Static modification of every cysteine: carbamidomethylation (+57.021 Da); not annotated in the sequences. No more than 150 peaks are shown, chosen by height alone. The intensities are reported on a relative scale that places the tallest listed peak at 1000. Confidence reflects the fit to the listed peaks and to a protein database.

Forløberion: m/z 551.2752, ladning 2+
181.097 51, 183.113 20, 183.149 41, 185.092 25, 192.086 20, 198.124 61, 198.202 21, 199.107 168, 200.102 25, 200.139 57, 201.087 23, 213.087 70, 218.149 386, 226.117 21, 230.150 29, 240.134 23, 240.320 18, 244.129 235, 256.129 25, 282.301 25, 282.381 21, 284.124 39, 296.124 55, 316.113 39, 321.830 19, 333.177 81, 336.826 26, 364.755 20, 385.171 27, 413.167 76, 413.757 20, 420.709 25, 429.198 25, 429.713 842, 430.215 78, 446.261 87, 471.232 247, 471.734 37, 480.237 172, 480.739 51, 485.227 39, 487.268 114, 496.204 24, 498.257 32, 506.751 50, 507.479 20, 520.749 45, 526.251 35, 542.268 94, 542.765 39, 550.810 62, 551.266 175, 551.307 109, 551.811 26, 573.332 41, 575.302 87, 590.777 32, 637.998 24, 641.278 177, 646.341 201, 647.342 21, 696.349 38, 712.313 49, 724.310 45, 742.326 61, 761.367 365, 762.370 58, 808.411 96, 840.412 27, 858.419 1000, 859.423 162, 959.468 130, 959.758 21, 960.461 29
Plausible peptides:
- AATPDAEIDAK (99%)
Modifications: none
Monoisotopic mass: 1100.5350 Da
Precursor error: +0.8 ppm
Intensity explained: 77%
Organism: Chaetomium thermophilum
Neutral mass: 1100.536 Da
Order not fixed by the main ion series: A10-K11
Annotation:
181.097 → internal-TP-H2O
185.092 → internal-PD-CO
199.107 → internal-TP
200.139 → y2-H2O
201.087 → internal-AE
213.087 → internal-PD
218.149 → y2
226.117 → b3-H2O
244.129 → b3
284.124 → internal-PDA
316.113 → internal-DAE
333.177 → y3
385.171 → internal-ATPD
413.167 → internal-PDAE
420.709 → y8-H2O++
429.198 → internal-DAEI
429.713 → y8++
430.215 → y8++ isotope
446.261 → y4
471.232 → y9-H2O++
471.734 → y9-H2O++ isotope
480.237 → y9++
480.739 → y9++ isotope
506.751 → y10-H2O++
526.251 → internal-PDAEI
542.268 → prec-H2O++
542.765 → prec-H2O++ isotope
575.302 → y5
641.278 → internal-PDAEID
646.341 → y6
647.342 → y6 isotope
761.367 → y7
762.370 → y7 isotope
840.412 → y8-H2O
858.419 → y8
859.423 → y8 isotope
959.468 → y9

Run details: The sample was taken from Thermochaetoides thermophila. Conditions of this sample: material: purified mitochondrial complex I. Peptides were produced with trypsin as the protease. Acquisition details: instrument Orbitrap Fusion Lumos, fragmentation HCD.